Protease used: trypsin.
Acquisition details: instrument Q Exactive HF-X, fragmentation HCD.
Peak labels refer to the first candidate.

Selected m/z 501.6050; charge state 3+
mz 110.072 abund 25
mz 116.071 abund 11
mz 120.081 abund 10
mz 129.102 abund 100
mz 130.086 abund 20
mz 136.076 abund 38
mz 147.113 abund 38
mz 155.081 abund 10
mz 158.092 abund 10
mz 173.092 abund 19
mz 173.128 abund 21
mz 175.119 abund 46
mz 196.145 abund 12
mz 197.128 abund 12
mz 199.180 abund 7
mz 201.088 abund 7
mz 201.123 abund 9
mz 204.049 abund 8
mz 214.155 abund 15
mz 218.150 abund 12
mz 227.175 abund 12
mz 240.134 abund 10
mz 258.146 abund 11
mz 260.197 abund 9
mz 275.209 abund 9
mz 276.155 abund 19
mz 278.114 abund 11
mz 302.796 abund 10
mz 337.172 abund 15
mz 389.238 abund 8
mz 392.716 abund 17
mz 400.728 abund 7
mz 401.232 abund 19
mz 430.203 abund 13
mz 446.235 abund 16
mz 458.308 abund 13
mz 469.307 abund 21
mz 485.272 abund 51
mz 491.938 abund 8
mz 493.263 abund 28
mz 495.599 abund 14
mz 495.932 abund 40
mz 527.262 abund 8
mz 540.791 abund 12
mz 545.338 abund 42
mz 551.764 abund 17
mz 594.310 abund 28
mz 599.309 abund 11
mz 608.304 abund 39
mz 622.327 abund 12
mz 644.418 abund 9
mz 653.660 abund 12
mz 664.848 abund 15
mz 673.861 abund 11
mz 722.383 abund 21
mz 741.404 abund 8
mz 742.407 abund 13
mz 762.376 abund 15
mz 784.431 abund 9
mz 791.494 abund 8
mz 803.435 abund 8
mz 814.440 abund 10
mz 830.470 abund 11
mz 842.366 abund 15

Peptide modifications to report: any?
The answer is no.

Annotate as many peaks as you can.
| m/z | ion |
|---|---|
| 158.092 | y1-NH3 |
| 175.119 | y1 |
| 240.134 | int. SGL-H2O |
| 258.146 | int. SGL |
| 337.172 | b6++ |
| 430.203 | b8++ |
| 458.308 | y4 |
| 495.599 | precursor-H2O+++ |
| 495.932 | precursor-NH3+++ |
| 527.262 | b5-NH3 |
| 545.338 | y5 |
| 551.764 | b11++ |
| 608.304 | b12++ |
| 664.848 | b13++ |
| 830.470 | y8 |
| 842.366 | b8-NH3 |

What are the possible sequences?
RSRSGEGEVSGLLR
ID confidence: near certain, 99%

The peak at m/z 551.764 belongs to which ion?
The peak at m/z 551.764 comes from b11++, that is, the first 11 residues (RSRSGEGEVSG), charge 2+.